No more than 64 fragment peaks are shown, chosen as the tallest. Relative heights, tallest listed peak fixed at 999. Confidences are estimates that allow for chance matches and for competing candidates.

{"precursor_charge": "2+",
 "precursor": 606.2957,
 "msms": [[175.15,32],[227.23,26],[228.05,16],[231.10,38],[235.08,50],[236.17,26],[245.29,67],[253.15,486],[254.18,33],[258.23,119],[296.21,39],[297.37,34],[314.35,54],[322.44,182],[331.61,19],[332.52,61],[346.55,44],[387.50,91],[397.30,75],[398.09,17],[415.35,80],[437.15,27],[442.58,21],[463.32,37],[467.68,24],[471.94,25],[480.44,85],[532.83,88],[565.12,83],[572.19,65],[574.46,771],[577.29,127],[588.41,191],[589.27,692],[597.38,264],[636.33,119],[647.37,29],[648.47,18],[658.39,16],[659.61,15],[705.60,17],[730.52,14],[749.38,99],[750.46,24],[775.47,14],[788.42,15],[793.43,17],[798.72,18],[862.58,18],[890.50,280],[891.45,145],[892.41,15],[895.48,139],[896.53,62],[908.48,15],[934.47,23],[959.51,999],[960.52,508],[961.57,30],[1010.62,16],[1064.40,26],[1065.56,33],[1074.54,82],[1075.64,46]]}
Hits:
  HDPILAQDM(ox)R [99%]
PTMs: oxidation on M9
Elemental formula: C50H82N16O17S
Calculated monoisotopic mass: 1210.5765 Da
Precursor mass error: +0.3 ppm
Matched intensity: 49%
Bonds covered: 8 of 9
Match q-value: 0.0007
Protein: NAD(P)H-quinone oxidoreductase chain 5 (ndhF, Q55429)
Observed mass: 1210.577 Da
Peptide ends: one end was not made by the enzyme
Explained peaks: {"y8": 959.51, "y8+i": 960.52, "b2": 253.15, "b8": 890.50, "parent-H2O^2": 597.38, "b8+i": 891.45, "y5": 636.33, "y6": 749.38, "y8^2": 480.44, "y4": 565.12, "y9": 1074.54, "b2-H2O": 235.08, "y9+i": 1075.64, "b4": 463.32, "y1": 175.15, "b6": 647.37, "y3": 437.15, "y6+i": 750.46, "b7": 775.47}

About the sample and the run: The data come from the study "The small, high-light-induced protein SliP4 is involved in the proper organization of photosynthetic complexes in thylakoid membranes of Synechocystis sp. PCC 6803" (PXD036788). This one is from Synechocystis sp. PCC 6803. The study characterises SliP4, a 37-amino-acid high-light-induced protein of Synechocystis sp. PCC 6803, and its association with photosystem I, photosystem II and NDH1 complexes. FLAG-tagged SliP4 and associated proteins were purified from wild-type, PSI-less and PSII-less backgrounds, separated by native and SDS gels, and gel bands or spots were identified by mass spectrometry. The enzyme used for digestion was trypsin. Acquisition was done on LTQ Orbitrap Velos. Fragment tolerance: 0.5 m/z.